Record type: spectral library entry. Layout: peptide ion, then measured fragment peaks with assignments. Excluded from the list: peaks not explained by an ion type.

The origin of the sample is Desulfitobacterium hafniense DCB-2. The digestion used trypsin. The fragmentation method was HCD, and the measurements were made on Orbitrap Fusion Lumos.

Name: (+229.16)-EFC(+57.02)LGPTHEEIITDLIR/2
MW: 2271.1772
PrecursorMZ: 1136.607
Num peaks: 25
110.072 30 imm. H
175.120 67 y1
230.172 100 whole tag
267.111 17 int HE
331.221 51 a1
359.216 80 b1
401.291 76 y3
478.289 30 a2
506.285 57 b2
617.367 18 y5
638.322 53 a3
650.819 27 b9 2+
666.316 84 b3
715.341 46 b10 2+
715.842 62 b10 2+ 13C
751.407 32 a4
779.404 38 b4
836.423 40 b5
843.536 27 y7
972.578 25 y8
1034.523 39 b7
1101.631 14 y9
1238.689 20 y10
1239.686 22 y10 13C
1429.673 18 b10
Probability: 99%